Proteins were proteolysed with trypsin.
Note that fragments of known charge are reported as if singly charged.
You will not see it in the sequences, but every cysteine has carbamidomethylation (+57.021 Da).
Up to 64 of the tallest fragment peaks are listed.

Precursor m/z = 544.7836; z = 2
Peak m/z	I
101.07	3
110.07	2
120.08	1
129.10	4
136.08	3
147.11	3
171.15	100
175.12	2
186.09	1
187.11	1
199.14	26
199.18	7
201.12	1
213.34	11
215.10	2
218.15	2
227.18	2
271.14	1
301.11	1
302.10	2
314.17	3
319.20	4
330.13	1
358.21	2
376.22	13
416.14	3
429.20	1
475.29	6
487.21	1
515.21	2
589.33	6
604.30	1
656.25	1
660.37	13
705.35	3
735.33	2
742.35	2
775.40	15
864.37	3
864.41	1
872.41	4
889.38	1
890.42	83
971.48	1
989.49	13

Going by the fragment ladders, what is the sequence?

Neutral precursor mass: 1087.553 Da, from m/z 544.7836 at charge 2+.

From the C-terminus, the y series, with water plus one proton (19.018) as its origin:
y1 147.11: +128.09 = K
y2 218.15: +71.04 = A
y3 319.20: +101.05 = T
y4 376.22: +57.02 = G
y5 475.29: +99.07 = V
y6 589.33: +114.04 = N
y7 660.37: +71.04 = A
y8 775.40: +115.03 = D
y9 890.42: +115.02 = D
y10 989.49: +99.07 = V
End of the y ladder to MH+: 99.07 = V

b ladder, read from the N-terminal end, beginning with a proton (1.007):
b2 199.14: +198.13 = a mass that would fit V + V
b3 314.17: +115.03 = D
b4 429.20: +115.03 = D

The matched sequence, VVDDANVGTAK, has a theoretical mass of 1087.551 Da.

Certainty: secure
Identified fragments: y1-18 (129.10), y1 (147.11), a2 (171.15), internal-AN (186.09), internal-VD-28 (187.11), b2 (199.14), y2-17 (201.12), internal-VD (215.10), y2 (218.15), internal-NVG (271.14), internal-DAN (301.11), internal-DDA (302.10), b3 (314.17), y3 (319.20), internal-VDD (330.13), y4-18 (358.21), y4 (376.22), internal-DDAN (416.14), b4 (429.20), y5 (475.29), y6 (589.33), y7 (660.37), y8 (775.40), y9-18 (872.41), y9 (890.42), y10-18 (971.48), y10 (989.49)